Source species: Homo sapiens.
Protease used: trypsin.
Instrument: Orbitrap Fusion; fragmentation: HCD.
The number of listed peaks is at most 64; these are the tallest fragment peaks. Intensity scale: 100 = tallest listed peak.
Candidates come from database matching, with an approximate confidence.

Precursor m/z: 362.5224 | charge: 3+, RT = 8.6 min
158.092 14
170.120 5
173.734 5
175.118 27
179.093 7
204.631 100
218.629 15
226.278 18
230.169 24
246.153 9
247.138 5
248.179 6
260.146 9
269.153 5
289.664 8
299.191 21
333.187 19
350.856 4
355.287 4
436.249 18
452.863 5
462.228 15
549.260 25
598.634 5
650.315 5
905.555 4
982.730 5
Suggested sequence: (+229.16)-S(-18.01)HTSEGTR (confidence 0.90)
PTMs: a TMT 6/10/11-plex tag on the N-terminus and dehydration on S1 | Theoretical neutral mass: 1084.5464 Da | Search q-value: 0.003 | Protein: Protein NDRG1 (NDRG1, Q92597) | Taxon: Homo sapiens | Residues whose order the peaks leave open: G6-T7
Peak labels:
y1-17: 158.092
y1: 175.118
b2^2: 218.629
whole tag: 230.169
b3-18^2: 260.146
b3^2: 269.153
b1: 299.191
y3: 333.187
b2: 436.249
y4: 462.228
y5: 549.260
y6: 650.315